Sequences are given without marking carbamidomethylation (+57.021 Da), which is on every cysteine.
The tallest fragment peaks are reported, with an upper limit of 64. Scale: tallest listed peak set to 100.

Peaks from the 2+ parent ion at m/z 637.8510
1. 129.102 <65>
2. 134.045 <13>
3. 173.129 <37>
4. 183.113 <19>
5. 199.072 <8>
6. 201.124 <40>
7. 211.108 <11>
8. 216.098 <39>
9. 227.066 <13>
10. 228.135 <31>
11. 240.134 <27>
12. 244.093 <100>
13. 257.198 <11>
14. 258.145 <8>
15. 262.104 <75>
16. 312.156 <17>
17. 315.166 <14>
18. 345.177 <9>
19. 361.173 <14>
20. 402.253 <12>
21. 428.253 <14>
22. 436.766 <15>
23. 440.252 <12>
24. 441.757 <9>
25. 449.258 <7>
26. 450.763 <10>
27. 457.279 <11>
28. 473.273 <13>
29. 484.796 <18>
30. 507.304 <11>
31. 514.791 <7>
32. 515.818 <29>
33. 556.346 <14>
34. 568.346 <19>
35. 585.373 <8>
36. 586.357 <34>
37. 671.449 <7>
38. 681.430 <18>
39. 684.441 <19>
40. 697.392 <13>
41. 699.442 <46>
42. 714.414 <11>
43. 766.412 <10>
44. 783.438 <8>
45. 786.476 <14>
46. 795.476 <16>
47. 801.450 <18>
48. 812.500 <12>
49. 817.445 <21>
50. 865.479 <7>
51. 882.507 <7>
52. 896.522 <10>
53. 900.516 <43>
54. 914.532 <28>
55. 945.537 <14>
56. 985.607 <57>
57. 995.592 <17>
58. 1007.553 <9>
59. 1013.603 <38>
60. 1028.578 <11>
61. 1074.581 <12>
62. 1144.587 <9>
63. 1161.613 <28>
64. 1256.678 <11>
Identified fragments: [(134.045, "y1"), (262.104, "y2"), (361.173, "y3"), (817.445, "y7"), (945.537, "y8"), (473.273, "y8²⁺"), (1074.581, "y9"), (1161.613, "y10"), (201.124, "b2"), (586.357, "b5"), (699.442, "b6"), (786.476, "b7"), (914.532, "b8"), (1013.603, "b9"), (507.304, "b9²⁺"), (244.093, "y2-H2O"), (1144.587, "y10-NH3"), (183.113, "b2-H2O"), (312.156, "b3-H2O"), (440.252, "b4-H2O"), (568.346, "b5-H2O"), (681.430, "b6-H2O"), (896.522, "b8-H2O"), (449.258, "b8-NH3²⁺"), (995.592, "b9-H2O"), (173.129, "a2"), (671.449, "a6"), (985.607, "a9"), (216.098, "int SQ"), (228.135, "int QV"), (240.134, "int EK-H2O"), (257.198, "int KK"), (258.145, "int EK"), (315.166, "int SQV"), (345.177, "int SEK"), (428.253, "int ISQV"), (457.279, "int KISQ")]
Possible sequences:
#1 LSEKKISQVQD, probability 99%
Formula: C54H95N15O20
Monoisotopic mass: 1273.6878 Da
Share of listed intensity explained: 68%
Cleavages seen: 10 of 10
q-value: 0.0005
Measured neutral mass: 1273.687 Da
Peptide ends: one end was not made by the enzyme

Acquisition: Sample origin: Caenorhabditis elegans. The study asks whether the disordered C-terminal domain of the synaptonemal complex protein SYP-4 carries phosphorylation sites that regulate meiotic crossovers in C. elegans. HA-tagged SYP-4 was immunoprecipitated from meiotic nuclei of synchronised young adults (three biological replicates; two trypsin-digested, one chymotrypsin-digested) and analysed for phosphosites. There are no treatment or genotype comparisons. Sample conditions: strain: syp-4::ha(ie29); gfp::cosa-1(meIs8); genotype: HA-tagged SYP-4, GFP-tagged COSA-1; material: meiotic nuclei from germline; time: young adult (48 hours after L1); medium: peptone-enriched nematode growth medium with E. coli OP50; treatment: bait: anti-HA antibody (SYP-4::HA); extract: anti-HA immunoprecipitation, in-gel digestion. Digested with chymotrypsin.